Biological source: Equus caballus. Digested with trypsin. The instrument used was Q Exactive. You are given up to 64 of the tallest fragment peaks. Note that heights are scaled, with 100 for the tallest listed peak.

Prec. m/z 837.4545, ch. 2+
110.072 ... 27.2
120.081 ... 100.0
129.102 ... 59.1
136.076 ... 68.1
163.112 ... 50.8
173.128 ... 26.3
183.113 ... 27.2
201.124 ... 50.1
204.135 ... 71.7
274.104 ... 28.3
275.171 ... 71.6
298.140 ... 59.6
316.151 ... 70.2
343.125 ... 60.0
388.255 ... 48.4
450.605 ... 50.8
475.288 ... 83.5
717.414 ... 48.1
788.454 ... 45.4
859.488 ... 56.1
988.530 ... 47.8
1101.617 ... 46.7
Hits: no reliable match
Observed mass: 1672.894 Da